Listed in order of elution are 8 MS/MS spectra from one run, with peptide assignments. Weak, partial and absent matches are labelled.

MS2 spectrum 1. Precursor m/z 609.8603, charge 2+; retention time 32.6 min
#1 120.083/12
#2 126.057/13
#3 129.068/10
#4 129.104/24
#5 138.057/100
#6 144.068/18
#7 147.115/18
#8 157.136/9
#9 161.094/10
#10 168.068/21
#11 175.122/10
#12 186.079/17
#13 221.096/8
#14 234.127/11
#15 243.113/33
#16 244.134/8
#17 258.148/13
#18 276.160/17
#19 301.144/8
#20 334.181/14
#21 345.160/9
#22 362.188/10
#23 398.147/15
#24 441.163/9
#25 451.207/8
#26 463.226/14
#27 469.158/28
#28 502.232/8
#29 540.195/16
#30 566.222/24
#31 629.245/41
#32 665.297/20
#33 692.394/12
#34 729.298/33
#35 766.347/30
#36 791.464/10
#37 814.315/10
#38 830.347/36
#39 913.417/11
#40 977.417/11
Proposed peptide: LADKVTETTLK
Confidence: highly likely
Lower-ranked matches: n/a
Modifications: none
Monoisotopic mass: 1217.6867 Da
Measured neutral mass: 1217.706 Da
Order not shown by the fragments: L1-K4, T6-L10
Ions assigned: 147.115 -> y1, 157.136 -> a2, 692.394 -> y6, 791.464 -> y7

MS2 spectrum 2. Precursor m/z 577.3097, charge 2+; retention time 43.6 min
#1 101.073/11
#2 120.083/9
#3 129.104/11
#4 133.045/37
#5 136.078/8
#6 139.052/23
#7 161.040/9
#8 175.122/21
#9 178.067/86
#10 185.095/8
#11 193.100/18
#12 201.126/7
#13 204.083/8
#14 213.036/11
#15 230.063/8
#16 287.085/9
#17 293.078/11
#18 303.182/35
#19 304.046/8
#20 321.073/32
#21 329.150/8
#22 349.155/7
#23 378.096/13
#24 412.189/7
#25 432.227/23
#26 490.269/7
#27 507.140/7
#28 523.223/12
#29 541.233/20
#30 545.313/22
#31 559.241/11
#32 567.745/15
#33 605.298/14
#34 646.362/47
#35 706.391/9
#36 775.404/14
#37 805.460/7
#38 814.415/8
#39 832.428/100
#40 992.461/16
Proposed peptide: GYQVVEM[Oxidation]LAK
Confidence: about even
Lower-ranked matches: n/a
Measured neutral mass: 1152.605 Da
Ions assigned: 136.078 -> imm Y, 193.100 -> a2, 201.126 -> y2-17, 349.155 -> b3, 706.391 -> y6, 805.460 -> y7

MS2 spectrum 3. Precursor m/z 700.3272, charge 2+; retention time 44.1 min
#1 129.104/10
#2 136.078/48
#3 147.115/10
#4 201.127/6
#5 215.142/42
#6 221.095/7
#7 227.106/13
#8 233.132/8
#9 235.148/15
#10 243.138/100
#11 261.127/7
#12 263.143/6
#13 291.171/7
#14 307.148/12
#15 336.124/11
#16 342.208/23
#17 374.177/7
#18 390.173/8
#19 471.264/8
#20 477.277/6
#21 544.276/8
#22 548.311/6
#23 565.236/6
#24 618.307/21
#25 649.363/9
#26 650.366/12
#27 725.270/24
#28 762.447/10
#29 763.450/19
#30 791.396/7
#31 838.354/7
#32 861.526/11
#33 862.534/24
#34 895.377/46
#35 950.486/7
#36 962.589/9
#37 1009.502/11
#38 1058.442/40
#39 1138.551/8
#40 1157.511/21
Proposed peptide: LEVYGIC[Carbamidomethyl]EEC[Carbamidomethyl]K
Confidence: almost certain
Lower-ranked matches: n/a
Modifications: carbamidomethylation on C7 and carbamidomethylation on C10
Monoisotopic mass: 1398.6159 Da
Organism: Brochothrix thermosphacta
Measured neutral mass: 1398.640 Da
Order not shown by the fragments: L1-E2
Ions assigned: 129.104 -> y1-18, 136.078 -> imm Y, 147.115 -> y1, 215.142 -> a2, 235.148 -> int(VY-28), 243.138 -> b2, 263.143 -> int(VY), 307.148 -> y2, 342.208 -> b3, 565.236 -> y4, 725.270 -> y5, 838.354 -> y6, 895.377 -> y7, 1058.442 -> y8, 1157.511 -> y9
Another precursor seems to contribute: YGDTVVLTASVGSK (2+, m/z 698.88): 221.095 -> b2, 291.171 -> y3, 336.124 -> b3, 477.277 -> y5, 548.311 -> y6, 649.363 -> y7, 762.447 -> y8

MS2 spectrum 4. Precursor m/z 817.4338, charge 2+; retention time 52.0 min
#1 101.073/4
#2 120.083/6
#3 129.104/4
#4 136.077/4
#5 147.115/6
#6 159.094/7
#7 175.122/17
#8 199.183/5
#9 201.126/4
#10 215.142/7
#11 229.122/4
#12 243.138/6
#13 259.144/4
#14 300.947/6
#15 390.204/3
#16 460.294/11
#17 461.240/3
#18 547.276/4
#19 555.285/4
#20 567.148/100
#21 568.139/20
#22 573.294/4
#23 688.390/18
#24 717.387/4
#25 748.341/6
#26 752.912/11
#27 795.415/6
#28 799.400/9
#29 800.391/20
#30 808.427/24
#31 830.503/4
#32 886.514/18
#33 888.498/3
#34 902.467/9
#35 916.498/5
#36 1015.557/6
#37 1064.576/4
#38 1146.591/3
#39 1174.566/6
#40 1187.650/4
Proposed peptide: EEWFRPTVEALTR
Confidence: highly likely
Lower-ranked matches: n/a
Modifications: none
Monoisotopic mass: 1632.8260 Da
Organism: Brochothrix thermosphacta
Measured neutral mass: 1632.853 Da
Order not shown by the fragments: W3-R5, P6-E9, A10-T12
Ions assigned: 120.083 -> imm F, 159.094 -> imm W, 175.122 -> y1, 259.144 -> y2-17, 460.294 -> y4, 688.390 -> y11^2, 748.341 -> b5, 752.912 -> y12^2, 808.427 -> precursor-18^2, 886.514 -> y8, 1174.566 -> b9

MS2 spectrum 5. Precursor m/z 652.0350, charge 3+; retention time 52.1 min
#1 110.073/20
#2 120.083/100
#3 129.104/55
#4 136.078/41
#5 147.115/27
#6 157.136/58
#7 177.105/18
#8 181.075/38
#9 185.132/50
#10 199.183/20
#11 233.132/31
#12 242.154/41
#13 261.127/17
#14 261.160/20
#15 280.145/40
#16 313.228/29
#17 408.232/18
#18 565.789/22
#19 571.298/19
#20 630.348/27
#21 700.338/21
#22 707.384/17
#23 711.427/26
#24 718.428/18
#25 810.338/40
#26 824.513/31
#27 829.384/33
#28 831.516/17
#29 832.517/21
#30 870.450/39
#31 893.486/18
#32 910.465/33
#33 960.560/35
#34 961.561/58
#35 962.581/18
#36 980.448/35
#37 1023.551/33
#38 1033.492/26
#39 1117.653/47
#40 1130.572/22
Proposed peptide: KVANQIGIPYYAVNFEK
Confidence: highly likely
Lower-ranked matches: n/a
Modifications: none
Monoisotopic mass: 1953.0360 Da
Organism: Brochothrix thermosphacta
Measured neutral mass: 1953.083 Da
Order not shown by the fragments: K1-G7, P9-Y10, A12-E16
Ions assigned: 120.083 -> imm F, 129.104 -> y1-18, 136.078 -> imm Y, 147.115 -> y1, 565.789 -> y9^2, 707.384 -> y6, 711.427 -> b7, 824.513 -> b8, 870.450 -> y7, 1130.572 -> y9
Another precursor seems to contribute: LEHAEDDLGFEEYFNK (3+, m/z 652.64): 261.160 -> y2, 408.232 -> y3, 571.298 -> y4, 700.338 -> y5, 810.338 -> b7, 829.384 -> y6, 980.448 -> b9

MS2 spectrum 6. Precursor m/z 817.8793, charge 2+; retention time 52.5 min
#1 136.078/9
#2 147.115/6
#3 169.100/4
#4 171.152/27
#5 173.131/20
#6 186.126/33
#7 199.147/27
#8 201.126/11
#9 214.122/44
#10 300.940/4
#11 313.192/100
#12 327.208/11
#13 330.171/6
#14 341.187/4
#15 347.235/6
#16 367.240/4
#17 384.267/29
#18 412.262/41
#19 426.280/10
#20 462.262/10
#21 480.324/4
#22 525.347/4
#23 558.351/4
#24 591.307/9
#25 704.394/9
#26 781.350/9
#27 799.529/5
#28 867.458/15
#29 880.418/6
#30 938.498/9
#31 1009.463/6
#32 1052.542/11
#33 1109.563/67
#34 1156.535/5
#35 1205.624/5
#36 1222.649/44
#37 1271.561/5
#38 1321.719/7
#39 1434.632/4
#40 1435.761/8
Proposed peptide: SIYDFEVTEMSGEK
Confidence: highly likely
Lower-ranked matches: n/a
Modifications: none
Monoisotopic mass: 1633.7182 Da
Measured neutral mass: 1633.744 Da
Order not shown by the fragments: S1-I2, T8-E13
Ions assigned: 136.078 -> imm Y, 147.115 -> y1, 173.131 -> a2, 201.126 -> b2, 781.350 -> y7, 880.418 -> y8, 1009.463 -> y9, 1156.535 -> y10, 1271.561 -> y11, 1434.632 -> y12
Another precursor seems to contribute: VVNVIGNAYLEDTVK (2+, m/z 817.46): 199.147 -> b2, 313.192 -> b3, 347.235 -> y3, 412.262 -> b4, 462.262 -> y4, 525.347 -> b5, 591.307 -> y5, 704.394 -> y6, 867.458 -> y7, 938.498 -> y8, 1052.542 -> y9, 1109.563 -> y10, 1222.649 -> y11, 1321.719 -> y12, 1435.761 -> y13

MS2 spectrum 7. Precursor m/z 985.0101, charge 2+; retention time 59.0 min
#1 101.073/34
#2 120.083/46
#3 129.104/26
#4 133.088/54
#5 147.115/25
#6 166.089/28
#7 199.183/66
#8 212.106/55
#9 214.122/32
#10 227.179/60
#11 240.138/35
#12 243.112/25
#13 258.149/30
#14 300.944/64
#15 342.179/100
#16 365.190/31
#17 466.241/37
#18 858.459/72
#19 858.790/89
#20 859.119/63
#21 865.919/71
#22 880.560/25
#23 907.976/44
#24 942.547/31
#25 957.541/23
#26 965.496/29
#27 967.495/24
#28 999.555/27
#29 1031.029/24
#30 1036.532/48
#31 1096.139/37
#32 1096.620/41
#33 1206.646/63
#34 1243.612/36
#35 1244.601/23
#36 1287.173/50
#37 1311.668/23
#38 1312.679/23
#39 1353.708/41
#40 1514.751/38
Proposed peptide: ANTDTLFGLAFTAYQAHK
Confidence: highly likely
Lower-ranked matches: n/a
Modifications: none
Monoisotopic mass: 1967.9741 Da
Measured neutral mass: 1968.006 Da
Order not shown by the fragments: A1-L6, G8-L9, F11-H17
Ions assigned: 101.073 -> imm Q, 120.083 -> imm F, 129.104 -> y1-18, 147.115 -> y1, 466.241 -> y4-17, 965.496 -> y8, 1036.532 -> y9, 1206.646 -> y11, 1353.708 -> y12

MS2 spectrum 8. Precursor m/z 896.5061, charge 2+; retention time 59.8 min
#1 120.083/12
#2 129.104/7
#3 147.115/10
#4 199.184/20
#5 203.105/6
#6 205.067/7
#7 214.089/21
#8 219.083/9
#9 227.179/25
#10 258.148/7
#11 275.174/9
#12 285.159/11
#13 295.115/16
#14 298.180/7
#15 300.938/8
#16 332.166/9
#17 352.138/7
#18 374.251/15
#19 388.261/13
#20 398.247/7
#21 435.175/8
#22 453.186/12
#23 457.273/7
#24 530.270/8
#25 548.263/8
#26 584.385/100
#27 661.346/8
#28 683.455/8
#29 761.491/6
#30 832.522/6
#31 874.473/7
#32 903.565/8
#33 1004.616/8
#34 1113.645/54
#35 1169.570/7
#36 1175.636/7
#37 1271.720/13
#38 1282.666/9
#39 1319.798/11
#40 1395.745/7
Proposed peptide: IIFM[Oxidation]GTPDFAVPVLQK
Confidence: almost certain
Lower-ranked matches: n/a
Modifications: oxidation on M4
Monoisotopic mass: 1790.9641 Da
Organism: Brochothrix thermosphacta
Measured neutral mass: 1790.998 Da
Order not shown by the fragments: G5-T6, P7-A10, P12-V13
Ions assigned: 120.083 -> imm F, 129.104 -> y1-18, 147.115 -> y1, 199.184 -> a2, 205.067 -> int(M[Oxidation]G), 227.179 -> b2, 258.148 -> y2-17, 275.174 -> y2, 295.115 -> int(FM[Oxidation]), 352.138 -> int(FM[Oxidation]G), 374.251 -> b3, 388.261 -> y3, 453.186 -> int(FM[Oxidation]GT), 530.270 -> int(PDFAV), 584.385 -> y5, 661.346 -> b6-18, 683.455 -> y6, 1113.645 -> y10, 1271.720 -> y12

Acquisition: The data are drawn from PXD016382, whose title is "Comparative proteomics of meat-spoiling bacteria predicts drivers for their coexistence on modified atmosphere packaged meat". Protein digestion was performed with trypsin. Mass spectrometer: Q Exactive HF-X. Fragmentation method: HCD.